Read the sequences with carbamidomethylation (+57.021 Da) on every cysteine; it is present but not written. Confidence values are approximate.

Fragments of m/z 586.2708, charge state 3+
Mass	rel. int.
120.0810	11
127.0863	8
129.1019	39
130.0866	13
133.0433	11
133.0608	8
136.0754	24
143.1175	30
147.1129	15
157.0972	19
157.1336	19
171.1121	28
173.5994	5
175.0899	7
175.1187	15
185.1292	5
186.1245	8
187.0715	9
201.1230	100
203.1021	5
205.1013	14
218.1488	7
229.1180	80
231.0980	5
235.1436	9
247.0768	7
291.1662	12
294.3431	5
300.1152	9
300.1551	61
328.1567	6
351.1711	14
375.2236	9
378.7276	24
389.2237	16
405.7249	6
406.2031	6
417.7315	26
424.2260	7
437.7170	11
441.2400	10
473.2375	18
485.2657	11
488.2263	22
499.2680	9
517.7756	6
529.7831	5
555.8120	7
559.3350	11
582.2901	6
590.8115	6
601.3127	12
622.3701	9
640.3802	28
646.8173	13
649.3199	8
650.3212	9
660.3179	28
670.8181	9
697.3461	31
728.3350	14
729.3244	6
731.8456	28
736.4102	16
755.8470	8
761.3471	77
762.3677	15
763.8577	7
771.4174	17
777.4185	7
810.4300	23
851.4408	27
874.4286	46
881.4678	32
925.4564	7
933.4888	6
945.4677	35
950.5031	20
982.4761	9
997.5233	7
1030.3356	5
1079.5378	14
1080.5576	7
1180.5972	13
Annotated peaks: 133.0433 Imm-C(cam), 136.0754 Imm-Y, 143.1175 a2, 171.1121 b2, 175.1187 y1, 582.2901 y10-NH3++, 590.8115 y10++, 622.3701 y5, 670.8181 y11++, 728.3350 y12++, 736.4102 y6, 851.4408 y7, 933.4888 y8-NH3, 950.5031 y8, 1079.5378 y9, 1180.5972 y10
Call: VAMDCTEVDNGYKVR [0.99]
Mods: only the fixed ones
Elemental formula: C72H117N21O26S2
Theoretical neutral mass: 1755.7920 Da
Precursor error: -0.8 ppm
Share of listed intensity explained: 17%
Neutral mass: 1755.791 Da
Residues the ladder does not order: V1-A2, G11-V14

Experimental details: Protease used: trypsin. Run on Q Exactive HF.